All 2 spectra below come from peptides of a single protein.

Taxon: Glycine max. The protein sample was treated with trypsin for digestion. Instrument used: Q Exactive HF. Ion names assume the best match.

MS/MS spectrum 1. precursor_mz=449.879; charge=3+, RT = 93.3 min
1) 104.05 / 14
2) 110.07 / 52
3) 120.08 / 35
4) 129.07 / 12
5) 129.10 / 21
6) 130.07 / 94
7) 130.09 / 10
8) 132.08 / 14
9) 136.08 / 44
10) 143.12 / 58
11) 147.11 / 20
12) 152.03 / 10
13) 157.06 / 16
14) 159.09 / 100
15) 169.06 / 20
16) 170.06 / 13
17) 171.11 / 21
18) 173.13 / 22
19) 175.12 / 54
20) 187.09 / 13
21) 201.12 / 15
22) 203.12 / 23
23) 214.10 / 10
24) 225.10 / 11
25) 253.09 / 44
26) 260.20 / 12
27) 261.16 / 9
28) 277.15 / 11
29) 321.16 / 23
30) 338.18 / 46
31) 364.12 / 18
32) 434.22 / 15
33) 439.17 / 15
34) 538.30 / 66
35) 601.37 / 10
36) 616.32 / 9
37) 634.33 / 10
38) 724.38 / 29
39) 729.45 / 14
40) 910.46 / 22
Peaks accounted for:
ion	m/z
y(1)	175.12
y(2)	338.18
y(4)	538.30
y(5)	724.38
y(6)	910.46
y(2)-NH3	321.16
b(2)-NH3	169.06
SI-CO internal	173.13
SI internal	201.12
DH-CO internal	225.10
DH internal	253.09
IY internal	277.15
DHW internal	439.17
Imm-H	110.07
Imm-Y	136.08
Imm-W	159.09
Match: GQDHWWSIYR (99%)

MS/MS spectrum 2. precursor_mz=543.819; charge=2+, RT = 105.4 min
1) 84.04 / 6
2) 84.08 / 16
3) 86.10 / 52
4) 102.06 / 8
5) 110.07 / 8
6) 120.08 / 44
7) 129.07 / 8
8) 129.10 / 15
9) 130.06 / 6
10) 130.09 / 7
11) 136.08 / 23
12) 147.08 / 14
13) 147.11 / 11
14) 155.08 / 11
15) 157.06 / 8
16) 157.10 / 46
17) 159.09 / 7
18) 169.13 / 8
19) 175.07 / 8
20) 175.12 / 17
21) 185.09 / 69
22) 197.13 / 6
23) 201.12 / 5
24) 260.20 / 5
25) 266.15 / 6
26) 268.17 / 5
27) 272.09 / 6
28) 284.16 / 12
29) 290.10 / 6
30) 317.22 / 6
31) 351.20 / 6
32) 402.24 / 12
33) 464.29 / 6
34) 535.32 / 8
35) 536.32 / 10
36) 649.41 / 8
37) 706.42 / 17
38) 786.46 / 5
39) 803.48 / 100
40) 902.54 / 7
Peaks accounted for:
ion	m/z
y(1)	175.12
y(4)	536.32
y(5)	649.41
y(6)	706.42
y(7)	803.48
y(7)++	402.24
y(8)	902.54
b(2)	185.09
b(3)	284.16
y(7)-NH3	786.46
b(3)-H2O	266.15
a(2)	157.10
PG internal	155.08
PV-CO internal	169.13
PV internal	197.13
PGL internal	268.17
PVPG internal	351.20
PVPGL internal	464.29
Imm-L/I	86.10
Imm-F	120.08
Match: SPVPGLTLFR (99%)

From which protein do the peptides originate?
Dipeptidylpeptidase IV N-terminal domain-containing protein (LOC100791865, I1KAD3).

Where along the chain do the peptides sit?
GQDHWWSIYR (295-304), SPVPGLTLFR (416-425).

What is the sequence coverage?
In residues: 20 of 723, or 3%.